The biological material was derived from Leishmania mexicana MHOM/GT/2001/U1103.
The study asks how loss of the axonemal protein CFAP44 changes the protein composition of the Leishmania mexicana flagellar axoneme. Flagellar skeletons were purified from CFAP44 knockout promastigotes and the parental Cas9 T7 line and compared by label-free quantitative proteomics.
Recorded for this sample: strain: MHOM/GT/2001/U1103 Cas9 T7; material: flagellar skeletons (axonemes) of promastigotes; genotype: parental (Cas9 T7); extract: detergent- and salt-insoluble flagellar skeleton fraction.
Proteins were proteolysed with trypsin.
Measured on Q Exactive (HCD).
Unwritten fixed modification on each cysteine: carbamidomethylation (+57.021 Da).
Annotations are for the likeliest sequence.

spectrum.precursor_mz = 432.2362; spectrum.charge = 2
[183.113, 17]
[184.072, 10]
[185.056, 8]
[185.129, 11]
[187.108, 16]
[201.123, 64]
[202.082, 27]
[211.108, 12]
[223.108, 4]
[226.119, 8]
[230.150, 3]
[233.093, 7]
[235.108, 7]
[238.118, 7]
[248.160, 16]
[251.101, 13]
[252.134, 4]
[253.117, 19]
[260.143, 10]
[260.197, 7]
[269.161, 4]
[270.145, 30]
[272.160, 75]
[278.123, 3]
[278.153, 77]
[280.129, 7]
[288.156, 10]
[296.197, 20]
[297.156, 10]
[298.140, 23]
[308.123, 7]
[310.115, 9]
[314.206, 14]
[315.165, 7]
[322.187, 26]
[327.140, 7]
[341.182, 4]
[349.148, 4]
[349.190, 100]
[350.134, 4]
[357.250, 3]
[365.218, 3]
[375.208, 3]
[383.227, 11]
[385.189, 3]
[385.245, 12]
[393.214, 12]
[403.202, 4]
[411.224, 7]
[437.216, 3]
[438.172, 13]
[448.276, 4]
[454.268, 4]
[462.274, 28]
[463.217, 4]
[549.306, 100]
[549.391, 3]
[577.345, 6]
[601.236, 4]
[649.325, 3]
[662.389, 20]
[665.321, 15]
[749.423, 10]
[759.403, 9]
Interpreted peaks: 549.306 = y5 | 349.190 = y3 | 278.153 = y2 | 272.160 = int(SIA) | 201.123 = int(SL) | 270.145 = int(SLS-18) | 462.274 = y4 | 202.082 = b2 | 298.140 = b3-17 | 662.389 = y6 | 296.197 = int(LSI-18) | 183.113 = int(SL-18) | 314.206 = int(LSI) | 385.245 = int(LSIA) | 185.129 = int(IA) | 297.156 = b3-18 | 749.423 = y7 | 260.143 = y2-18 | 288.156 = int(SLS) | 184.072 = b2-18 | 185.056 = b2-17 | 315.165 = b3 | 403.202 = int(SIAM)
Rank 1: NSLSIAMK
Certainty: 0.99
Chemical formula: C36H66N10O12S
Theoretical neutral mass: 862.4582 Da
Explained intensity: 69%
Cleavages seen: 6 of 7
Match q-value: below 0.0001
From protein: T-complex protein 1 subunit eta (LMXM_34_3860, E9B6R4)
Precursor neutral mass: 862.458 Da
Residues the ladder does not order: M7-K8
Probable co-eluting peptide: DGHQYMLTVTK, charge 3, m/z 431.55; its peaks: 248.160 = y2 | 310.115 = b3 | 438.172 = b4 | 448.276 = y4 | 601.236 = b5